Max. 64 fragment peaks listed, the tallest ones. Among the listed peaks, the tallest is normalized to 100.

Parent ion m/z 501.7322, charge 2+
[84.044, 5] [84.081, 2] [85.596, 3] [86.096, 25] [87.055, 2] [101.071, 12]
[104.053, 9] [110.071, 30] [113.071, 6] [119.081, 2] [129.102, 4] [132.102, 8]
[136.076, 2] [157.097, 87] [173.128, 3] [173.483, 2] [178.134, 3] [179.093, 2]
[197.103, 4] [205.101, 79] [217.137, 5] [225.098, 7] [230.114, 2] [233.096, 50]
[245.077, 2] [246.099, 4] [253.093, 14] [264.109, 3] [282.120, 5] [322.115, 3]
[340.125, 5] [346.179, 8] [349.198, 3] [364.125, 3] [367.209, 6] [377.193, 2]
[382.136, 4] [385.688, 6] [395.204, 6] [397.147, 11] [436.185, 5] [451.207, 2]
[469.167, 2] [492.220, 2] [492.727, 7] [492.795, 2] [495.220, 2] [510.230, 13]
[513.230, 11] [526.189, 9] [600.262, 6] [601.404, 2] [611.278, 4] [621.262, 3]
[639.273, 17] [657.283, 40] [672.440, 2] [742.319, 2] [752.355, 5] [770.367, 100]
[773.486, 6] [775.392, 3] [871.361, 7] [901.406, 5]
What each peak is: E-H2O immonium at 84.044, L/I immonium at 86.096, M immonium at 104.053, H immonium at 110.071, y1 at 132.102, int SH-CO at 197.103, a2 at 205.101, int SH at 225.098, b2 at 233.096, int DE at 245.077, int HD at 253.093, int GSH-H2O at 264.109, int GSH at 282.120, int SHD-H2O at 322.115, int SHD at 340.125, b3 at 346.179, int HDE-H2O at 364.125, int HDE at 382.136, y7++ at 385.688, int LGSH at 395.204, int GSHD at 397.147, b8++ at 436.185, y8++ at 451.207, int SHDE at 469.167, prec-H2O++ at 492.727, y4-H2O at 495.220, y4 at 513.230, y5 at 600.262, y6-H2O at 639.273, y6 at 657.283, b7 at 742.319, y7-H2O at 752.355, y7 at 770.367, b8 at 871.361, y8 at 901.406
Best match: TMLGSHDEL
P(correct): 0.99
Alternatives: none in contention
Error: +1.0 ppm
Matched intensity: 72%
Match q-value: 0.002
Organism: Homo sapiens
Precursor neutral mass: 1001.450 Da
Residues the ladder does not order: H6-D7

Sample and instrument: Derived from Homo sapiens. Sample details: run type: fraction series; strain: SK-N-MC expressing HLA-A*02:01; material: cells; health: Ewing sarcoma; treatment: interferon gamma; dose: 100 IU/mL; time: 24 h; extract: HLA class I peptides (bb7.2 immunoprecipitation); fraction: 7. No protease was used to prepare these peptides. Note that the data were acquired on Orbitrap Fusion with HCD fragmentation.